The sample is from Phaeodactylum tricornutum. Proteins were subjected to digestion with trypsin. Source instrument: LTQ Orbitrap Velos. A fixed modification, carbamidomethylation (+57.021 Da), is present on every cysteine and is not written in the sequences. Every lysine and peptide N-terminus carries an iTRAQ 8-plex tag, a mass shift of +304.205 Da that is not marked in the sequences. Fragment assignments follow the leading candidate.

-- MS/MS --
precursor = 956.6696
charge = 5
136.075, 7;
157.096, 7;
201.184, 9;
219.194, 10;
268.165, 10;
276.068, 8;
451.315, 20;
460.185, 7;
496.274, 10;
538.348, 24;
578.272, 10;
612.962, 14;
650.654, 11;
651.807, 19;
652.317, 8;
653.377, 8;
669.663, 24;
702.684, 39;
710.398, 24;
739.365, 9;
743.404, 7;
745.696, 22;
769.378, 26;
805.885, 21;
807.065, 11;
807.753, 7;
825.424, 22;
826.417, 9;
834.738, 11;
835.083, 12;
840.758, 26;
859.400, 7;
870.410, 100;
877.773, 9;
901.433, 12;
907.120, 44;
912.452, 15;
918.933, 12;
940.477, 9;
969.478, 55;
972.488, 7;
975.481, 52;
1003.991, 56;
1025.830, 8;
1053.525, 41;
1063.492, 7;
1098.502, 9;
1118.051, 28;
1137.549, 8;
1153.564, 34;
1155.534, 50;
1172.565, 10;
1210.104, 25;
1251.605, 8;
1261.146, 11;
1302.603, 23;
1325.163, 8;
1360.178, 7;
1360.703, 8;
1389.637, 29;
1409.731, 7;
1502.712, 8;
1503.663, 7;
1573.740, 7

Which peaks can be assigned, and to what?
m/z 451.32: y1 +K
m/z 538.35: y2 +S
m/z 653.38: y3 +D
m/z 710.40: y4 +G
m/z 825.42: y5 +D
m/z 912.45: y6 +S
m/z 969.48: y7 +G
m/z 1098.50: y8 +E
m/z 1155.53: y9 +G
m/z 578.27: y9 2+
m/z 1302.60: y10 +F
m/z 651.81: y10 2+
m/z 1389.64: y11 +S
m/z 1502.71: y12 +L
m/z 1573.74: y13 +A
m/z 901.43: y15 2+ +DL
m/z 805.89: b11 2+
m/z 870.41: b12 2+ +E
m/z 918.93: b13 2+ +P
m/z 975.48: b14 2+ +I
m/z 1003.99: b15 2+ +G
m/z 1053.53: b16 2+ +V
m/z 1118.05: b17 2+ +E
m/z 1153.56: b18 2+ +A
m/z 1210.10: b19 2+ +L
m/z 1360.18: b22 2+ +TQA
m/z 1409.73: b23 2+ +V
m/z 1137.55: y9-H2O
m/z 1172.57: y20-NH3 2+
m/z 739.37: b10-H2O 2+
m/z 1251.61: b20-H2O 2+
m/z 157.10: int(GV)
m/z 268.17: int(PIG)
m/z 460.19: int(CDLA)
m/z 496.27: int(PIGVE)
m/z 136.08: imm(Y)

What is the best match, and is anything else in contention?
VEAQNHTFTYDEPIGVEALTQAVCDLALSFGEGSDGDSK
Posterior probability: 0.99

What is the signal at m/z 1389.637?
What appears at m/z 1389.637 is y11, namely the last 11 residues (SFGEGSDGDSK), charge 1+.